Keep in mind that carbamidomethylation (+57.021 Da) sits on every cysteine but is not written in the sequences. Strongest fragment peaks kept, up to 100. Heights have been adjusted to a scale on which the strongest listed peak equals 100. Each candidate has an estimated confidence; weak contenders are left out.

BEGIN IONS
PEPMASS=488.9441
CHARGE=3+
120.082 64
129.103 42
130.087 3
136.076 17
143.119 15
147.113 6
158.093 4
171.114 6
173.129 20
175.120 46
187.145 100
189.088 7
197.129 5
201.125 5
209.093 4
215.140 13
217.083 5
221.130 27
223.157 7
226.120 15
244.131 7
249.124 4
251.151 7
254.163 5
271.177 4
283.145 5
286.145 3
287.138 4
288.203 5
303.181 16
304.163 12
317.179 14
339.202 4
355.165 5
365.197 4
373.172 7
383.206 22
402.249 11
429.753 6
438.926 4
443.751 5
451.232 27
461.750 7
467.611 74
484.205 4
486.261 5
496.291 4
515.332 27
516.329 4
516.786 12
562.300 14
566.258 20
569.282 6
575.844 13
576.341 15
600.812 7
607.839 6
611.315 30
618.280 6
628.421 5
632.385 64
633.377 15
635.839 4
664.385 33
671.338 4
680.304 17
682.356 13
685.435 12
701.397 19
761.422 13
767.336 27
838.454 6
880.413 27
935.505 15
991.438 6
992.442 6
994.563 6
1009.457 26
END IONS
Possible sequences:
* HLRPEM[Oxidation]GLLNIR (near certain, 99%)
Formula: C63H109N21O17S
Precursor mass error: +5.0 ppm
Intensity explained: 30%
Cleavages seen: 9 of 11
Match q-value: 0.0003
Observed mass: 1463.810 Da
Order not fixed by the main ion series: R3-E5
Fragment matches: y1-NH3 = 158.093, y1 = 175.120, a2 = 223.157, b2 = 251.151, y2-NH3 = 271.177, y2 = 288.203, b5++ = 317.179, y3 = 402.249, p-CH4SO+++ = 467.611, y4 = 515.332, y10-CH4SO++ = 575.844, y10-CH4SO++ iso1 = 576.341, y10++ = 607.839, y5 = 628.421, y11-CH4SO++ = 632.385, y11++ = 664.385, y6 = 685.435

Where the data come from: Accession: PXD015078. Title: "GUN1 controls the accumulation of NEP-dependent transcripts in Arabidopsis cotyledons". The sample material stems from Arabidopsis thaliana. Sample details: strain: Col-0; genotype: wild type; material: seedlings (cotyledons); treatment: none (no lincomycin); time: 6 days after sowing; extract: soluble protein fraction. Protease: trypsin. Which instrument? Q Exactive.